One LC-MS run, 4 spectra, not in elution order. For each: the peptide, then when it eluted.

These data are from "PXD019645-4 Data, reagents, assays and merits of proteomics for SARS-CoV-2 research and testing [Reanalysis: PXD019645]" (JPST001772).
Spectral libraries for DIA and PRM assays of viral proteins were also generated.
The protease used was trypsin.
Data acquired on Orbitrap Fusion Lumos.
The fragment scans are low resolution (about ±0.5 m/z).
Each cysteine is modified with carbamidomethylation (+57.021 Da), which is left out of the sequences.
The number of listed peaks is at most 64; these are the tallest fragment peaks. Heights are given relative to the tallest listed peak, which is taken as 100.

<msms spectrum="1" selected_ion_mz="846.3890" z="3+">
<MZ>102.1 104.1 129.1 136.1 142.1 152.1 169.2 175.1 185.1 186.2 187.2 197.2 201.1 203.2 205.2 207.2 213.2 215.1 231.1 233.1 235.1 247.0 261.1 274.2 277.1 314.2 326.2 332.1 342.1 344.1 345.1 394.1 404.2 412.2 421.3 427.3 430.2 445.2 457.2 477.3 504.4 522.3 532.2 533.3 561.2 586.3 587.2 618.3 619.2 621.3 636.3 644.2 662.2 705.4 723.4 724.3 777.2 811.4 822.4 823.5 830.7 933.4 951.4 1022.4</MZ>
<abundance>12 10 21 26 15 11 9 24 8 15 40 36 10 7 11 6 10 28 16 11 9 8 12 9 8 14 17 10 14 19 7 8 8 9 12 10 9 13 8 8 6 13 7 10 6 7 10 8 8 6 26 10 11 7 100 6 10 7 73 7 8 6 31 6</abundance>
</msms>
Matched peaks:
175.1: y1
274.2: y2
421.3: y3
522.3: y4
636.3: y5
723.4: y6
822.4: y7
951.4: y8
1022.4: y9
215.1: b2
344.1: b3
445.2: b4
404.2: y3-NH3
504.4: y4-H2O
618.3: y5-H2O
933.4: y8-H2O
197.2: b2-H2O
326.2: b3-H2O
427.3: b4-H2O
187.2: a2
104.1: imm M
136.1: imm Y
724.3: y6 13C
823.5: y7 13C
Ranked matches:
1. LTETMEDGKTMDYAEVSNTFVR [99%]
RT (min): 11.1

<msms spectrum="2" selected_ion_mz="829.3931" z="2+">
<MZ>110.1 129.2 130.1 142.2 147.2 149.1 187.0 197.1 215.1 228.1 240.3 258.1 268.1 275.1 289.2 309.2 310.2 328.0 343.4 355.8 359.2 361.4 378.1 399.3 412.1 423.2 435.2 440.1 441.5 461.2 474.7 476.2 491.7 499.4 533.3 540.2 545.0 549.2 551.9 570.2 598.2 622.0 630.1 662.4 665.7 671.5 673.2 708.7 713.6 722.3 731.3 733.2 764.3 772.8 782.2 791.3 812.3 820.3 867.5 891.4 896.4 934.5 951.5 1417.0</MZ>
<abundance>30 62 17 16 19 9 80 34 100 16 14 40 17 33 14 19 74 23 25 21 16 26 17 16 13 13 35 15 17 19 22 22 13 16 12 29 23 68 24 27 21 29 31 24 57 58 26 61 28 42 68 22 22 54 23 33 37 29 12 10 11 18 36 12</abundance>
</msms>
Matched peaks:
147.2: y1
275.1: y2
435.2: y3
549.2: y4
662.4: y5
791.3: y6
951.5: y7
476.2: y7++
545.0: y8++
630.1: y10++
665.7: y11++
722.3: y12++
772.8: y13++
215.1: b2
399.3: b4
570.2: b6
867.5: b8
258.1: y2-NH3
197.1: b2-H2O
310.2: b3-H2O
187.0: a2
820.3: parent-H2O++
110.1: imm H
Ranked matches:
1. ITIAGNHCEINCQK [99%]
RT (min): 5.5

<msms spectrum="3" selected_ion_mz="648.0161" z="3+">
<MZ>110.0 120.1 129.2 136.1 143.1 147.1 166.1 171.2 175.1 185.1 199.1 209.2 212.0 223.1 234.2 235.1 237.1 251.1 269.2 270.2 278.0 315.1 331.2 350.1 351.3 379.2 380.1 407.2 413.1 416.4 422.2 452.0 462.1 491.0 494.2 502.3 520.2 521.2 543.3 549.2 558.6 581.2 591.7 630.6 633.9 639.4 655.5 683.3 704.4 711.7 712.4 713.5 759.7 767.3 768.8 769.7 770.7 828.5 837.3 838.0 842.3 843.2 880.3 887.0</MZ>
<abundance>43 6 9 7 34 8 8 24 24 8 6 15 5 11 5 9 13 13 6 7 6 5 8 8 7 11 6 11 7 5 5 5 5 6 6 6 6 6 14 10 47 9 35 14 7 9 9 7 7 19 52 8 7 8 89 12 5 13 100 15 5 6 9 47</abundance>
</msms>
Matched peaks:
175.1: y1
494.2: y4
581.2: y5
842.3: y7
655.5: y11++
711.7: y12++
768.8: y13++
837.3: y14++
558.6: y14+++
591.7: y15+++
171.2: b2
270.2: b3
407.2: b4
502.3: b5-H2O
143.1: a2
379.2: a4
110.0: imm H
120.1: imm F
Ranked matches:
1. AVVHLLRPTLCTSGFDR [99%]
RT (min): 9.3

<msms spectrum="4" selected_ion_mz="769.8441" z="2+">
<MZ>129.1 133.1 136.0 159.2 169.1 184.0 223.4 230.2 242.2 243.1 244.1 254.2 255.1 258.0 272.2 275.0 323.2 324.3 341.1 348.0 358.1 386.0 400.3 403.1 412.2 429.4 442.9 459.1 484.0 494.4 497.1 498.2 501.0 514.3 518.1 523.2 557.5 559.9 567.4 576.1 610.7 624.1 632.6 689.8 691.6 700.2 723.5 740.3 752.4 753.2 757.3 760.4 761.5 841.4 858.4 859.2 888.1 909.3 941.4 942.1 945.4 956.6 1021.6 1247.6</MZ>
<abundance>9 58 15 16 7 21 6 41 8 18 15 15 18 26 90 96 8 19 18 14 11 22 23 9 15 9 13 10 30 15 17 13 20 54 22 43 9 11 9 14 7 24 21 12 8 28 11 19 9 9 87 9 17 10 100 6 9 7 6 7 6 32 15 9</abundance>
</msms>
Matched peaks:
272.2: y2
400.3: y3
514.3: y4
700.2: y5
757.3: y6
858.4: y7
1021.6: y8
689.8: y11++
275.0: b2
403.1: b3
518.1: b4
255.1: y2-NH3
1247.6: y10-NH3
258.0: b2-NH3
386.0: b3-NH3
501.0: b4-NH3
133.1: a1
136.0: imm Y
159.2: imm W
859.2: y7 13C
Ranked matches:
1. CNQDYTGWNKPR [99%]
RT (min): 5.1